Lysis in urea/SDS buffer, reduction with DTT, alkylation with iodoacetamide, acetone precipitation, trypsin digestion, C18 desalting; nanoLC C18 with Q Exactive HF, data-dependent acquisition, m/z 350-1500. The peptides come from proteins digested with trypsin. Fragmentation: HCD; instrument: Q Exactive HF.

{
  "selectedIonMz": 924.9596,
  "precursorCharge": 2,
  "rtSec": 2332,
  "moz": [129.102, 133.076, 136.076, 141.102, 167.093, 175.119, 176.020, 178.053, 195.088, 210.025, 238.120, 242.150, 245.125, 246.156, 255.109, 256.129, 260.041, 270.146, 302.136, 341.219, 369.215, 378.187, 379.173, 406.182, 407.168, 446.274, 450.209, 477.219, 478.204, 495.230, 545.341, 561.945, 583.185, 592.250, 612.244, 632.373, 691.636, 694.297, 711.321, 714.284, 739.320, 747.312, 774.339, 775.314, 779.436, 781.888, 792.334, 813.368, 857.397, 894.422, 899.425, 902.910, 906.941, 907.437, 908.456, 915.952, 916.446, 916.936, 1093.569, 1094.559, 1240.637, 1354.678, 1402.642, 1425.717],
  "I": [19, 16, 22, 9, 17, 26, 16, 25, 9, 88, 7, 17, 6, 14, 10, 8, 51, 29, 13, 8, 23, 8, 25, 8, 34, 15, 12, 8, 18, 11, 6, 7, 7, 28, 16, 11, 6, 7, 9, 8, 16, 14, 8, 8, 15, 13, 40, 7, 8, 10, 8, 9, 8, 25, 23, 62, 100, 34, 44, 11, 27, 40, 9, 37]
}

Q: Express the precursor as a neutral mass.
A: A neutral mass of 1847.905 Da follows from (m/z − 1.00728) × 2.

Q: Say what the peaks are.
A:
175.119	y1
246.156	y2
446.274	y4
545.341	y5
632.373	y6
779.436	y7
1093.569	y10
1240.637	y11
1354.678	y12
1425.717	y13
781.888	y14++
495.230	b5
813.368	b8
406.182	b4-H2O
407.168	b4-NH3
477.219	b5-H2O
478.204	b5-NH3
592.250	b6-NH3
739.320	b7-NH3
915.952	precursor-H2O++
916.446	precursor-NH3++
167.093	internal-GH-CO
195.088	internal-GH

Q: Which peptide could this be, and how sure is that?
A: QTGHANFGQEFSVTVAR
Confidence in the match: 99%